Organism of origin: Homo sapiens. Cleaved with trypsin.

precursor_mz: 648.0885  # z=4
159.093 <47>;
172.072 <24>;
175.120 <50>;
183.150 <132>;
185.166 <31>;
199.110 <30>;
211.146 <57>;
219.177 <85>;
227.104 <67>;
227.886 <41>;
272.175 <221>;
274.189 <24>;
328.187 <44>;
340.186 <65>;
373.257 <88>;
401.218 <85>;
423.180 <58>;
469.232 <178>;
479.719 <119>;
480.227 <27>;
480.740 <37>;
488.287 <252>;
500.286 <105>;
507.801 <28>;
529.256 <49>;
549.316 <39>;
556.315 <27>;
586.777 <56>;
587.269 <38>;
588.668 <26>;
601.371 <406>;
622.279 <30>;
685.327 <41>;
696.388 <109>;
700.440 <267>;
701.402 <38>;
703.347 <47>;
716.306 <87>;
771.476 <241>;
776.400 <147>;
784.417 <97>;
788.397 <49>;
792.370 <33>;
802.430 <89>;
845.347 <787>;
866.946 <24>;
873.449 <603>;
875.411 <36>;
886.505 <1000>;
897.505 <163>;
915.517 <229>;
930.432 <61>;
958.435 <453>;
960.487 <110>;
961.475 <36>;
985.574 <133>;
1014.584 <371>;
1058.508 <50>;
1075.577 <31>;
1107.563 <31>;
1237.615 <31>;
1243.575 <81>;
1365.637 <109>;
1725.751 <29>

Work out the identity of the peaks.
  175.120 y1
  272.175 y2
  401.218 y3
  500.286 y4
  776.400 y6
  873.449 y7
  960.487 y8
  480.740 y8(2+)
  1107.563 y9
  1365.637 y11
  788.397 y13(2+)
  802.430 b7
  915.517 b8
  1014.584 b9
  507.801 b9(2+)
  556.315 b10(2+)
  784.417 b7-H2O
  897.505 b8-H2O
  469.232 internal PIEE

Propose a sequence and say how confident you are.
  FFLHGVTLVPIEEFSPEFVEPR (very high, 99%)
Further peaks fit a co-eluting peptide: GHYTEGAELVDAVLDVVR (3+), giving y2 274.189, y3 373.257, y4 488.287, y5 601.371, y6 700.440, b7 716.306, y7 771.476, b8 845.347, y8 886.505, b9 958.435, y9 985.574, b12 1243.575